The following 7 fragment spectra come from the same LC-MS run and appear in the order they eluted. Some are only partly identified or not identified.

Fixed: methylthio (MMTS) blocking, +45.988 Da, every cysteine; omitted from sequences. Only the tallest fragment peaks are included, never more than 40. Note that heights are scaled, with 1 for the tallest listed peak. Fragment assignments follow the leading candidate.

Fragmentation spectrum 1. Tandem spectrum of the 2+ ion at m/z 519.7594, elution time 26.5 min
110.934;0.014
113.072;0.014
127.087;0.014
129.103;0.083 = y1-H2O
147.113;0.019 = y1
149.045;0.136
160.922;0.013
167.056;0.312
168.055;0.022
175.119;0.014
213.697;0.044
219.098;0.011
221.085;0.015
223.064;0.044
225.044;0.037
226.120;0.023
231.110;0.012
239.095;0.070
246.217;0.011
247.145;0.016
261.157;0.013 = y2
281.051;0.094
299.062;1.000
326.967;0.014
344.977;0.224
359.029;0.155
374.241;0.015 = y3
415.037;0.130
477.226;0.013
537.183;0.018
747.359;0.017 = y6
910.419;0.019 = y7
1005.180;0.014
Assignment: KYEDEINK, good, 90%
Elemental formula: C45H71N11O17
Theoretical neutral mass: 1037.5029 Da
Mass error: +1.3 ppm
Share of listed intensity explained: 6%
Stretches of unproven order: E3-E5

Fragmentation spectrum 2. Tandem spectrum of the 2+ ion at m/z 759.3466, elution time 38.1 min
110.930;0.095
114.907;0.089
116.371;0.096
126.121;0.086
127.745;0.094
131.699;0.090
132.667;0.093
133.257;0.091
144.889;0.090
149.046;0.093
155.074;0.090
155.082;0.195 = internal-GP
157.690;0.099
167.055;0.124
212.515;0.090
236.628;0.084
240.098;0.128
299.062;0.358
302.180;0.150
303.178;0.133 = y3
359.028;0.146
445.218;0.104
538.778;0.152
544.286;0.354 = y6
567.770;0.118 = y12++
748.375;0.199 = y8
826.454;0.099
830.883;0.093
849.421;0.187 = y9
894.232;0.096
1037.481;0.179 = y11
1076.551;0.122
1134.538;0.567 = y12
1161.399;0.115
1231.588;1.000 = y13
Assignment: GDGGPPGMTGFP[+15.9949]GAAGR, fair, 65%

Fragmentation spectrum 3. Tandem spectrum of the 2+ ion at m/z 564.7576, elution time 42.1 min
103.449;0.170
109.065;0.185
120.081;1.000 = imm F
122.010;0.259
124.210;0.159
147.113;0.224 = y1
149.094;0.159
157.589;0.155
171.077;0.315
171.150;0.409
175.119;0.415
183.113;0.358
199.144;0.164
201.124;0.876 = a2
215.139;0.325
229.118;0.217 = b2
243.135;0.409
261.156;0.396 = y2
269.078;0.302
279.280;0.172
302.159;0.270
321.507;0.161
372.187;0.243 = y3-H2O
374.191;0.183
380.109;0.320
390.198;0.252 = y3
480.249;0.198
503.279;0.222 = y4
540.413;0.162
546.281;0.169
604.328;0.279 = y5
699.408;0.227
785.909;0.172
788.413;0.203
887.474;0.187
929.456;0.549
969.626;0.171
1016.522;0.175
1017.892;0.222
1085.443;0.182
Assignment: EVCFTIENK, good, 90%
Elemental formula: C48H77N11O16S2
Theoretical neutral mass: 1127.4991 Da
Mass error: +1.4 ppm
Share of listed intensity explained: 33%
Protein's organism: Mus musculus
Stretches of unproven order: E1-V2, C3-F4

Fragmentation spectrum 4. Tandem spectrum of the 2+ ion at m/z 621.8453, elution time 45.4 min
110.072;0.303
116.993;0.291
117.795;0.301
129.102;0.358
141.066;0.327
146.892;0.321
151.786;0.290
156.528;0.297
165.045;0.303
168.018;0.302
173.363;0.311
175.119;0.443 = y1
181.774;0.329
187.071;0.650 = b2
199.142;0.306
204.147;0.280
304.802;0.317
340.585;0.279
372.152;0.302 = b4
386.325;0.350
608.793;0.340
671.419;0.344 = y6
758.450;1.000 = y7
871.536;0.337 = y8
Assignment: DAGQISGLNVLR, good, 90%
Elemental formula: C52H91N17O18
Theoretical neutral mass: 1241.6728 Da
Mass error: +2.6 ppm
Share of listed intensity explained: 35%
Protein's organism: Mus musculus
Stretches of unproven order: D1-A2, G3-Q4, G7-L11

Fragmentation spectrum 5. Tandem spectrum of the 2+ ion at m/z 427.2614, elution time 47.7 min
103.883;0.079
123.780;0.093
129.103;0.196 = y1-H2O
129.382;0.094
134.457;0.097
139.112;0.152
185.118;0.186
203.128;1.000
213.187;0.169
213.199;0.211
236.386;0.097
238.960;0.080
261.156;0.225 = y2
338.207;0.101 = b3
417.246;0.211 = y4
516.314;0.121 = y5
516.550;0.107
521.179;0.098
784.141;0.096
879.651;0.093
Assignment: [-17.0265]-QLIVGVNK, fair, 80%

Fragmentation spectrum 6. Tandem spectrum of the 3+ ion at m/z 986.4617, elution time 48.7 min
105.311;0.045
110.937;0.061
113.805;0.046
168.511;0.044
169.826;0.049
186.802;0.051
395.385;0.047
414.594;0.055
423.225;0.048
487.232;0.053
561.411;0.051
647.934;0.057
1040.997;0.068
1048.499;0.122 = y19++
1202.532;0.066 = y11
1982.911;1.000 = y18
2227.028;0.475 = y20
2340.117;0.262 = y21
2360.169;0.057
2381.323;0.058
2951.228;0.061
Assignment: LENNM[+15.9949]LMLPSVRPEDAGTYVCTATNR, tentative, 45%; alternatively LENNMLM[+15.9949]LPSVRPEDAGTYVCTATNR, speculative, 15%
Too few site-determining ions to place the modification firmly.

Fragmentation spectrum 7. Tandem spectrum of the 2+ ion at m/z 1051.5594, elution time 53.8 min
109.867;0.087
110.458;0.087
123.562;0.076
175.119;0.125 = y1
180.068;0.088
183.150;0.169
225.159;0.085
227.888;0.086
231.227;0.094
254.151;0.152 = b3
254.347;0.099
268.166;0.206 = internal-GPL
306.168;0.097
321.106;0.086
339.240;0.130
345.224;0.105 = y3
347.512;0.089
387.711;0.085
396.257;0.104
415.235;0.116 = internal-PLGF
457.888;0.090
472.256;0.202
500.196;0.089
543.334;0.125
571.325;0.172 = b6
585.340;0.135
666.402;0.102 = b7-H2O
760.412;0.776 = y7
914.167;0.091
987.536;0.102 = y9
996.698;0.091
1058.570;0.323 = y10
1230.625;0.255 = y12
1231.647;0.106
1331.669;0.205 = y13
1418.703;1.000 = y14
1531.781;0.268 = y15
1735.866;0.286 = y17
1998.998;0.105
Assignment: VGPLGFLSTGDANLPGNFGLR, firm, 99%
Elemental formula: C95H148N26O28
Theoretical neutral mass: 2101.0956 Da
Mass error: +4.1 ppm
Share of listed intensity explained: 63%
Protein's organism: Mus musculus
Stretches of unproven order: V1-P3, G5-F6, G10-D11, N13-L14, P15-F18, G19-L20

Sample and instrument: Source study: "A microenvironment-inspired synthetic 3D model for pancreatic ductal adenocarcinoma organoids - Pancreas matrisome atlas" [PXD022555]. The material is from Mus musculus. Atlas of the normal mouse pancreas matrisome, built to inform a synthetic 3D matrix for pancreatic ductal adenocarcinoma organoids. Extracellular matrix proteins from normal pancreata of 10 C57BL/6 mice were profiled by label-free LC-MS/MS. Conditions of this sample: strain: C57BL/6; material: pancreas; health: normal; extract: extracellular matrix proteins. The sample was digested using trypsin. MS instrument: Q Exactive HF-X.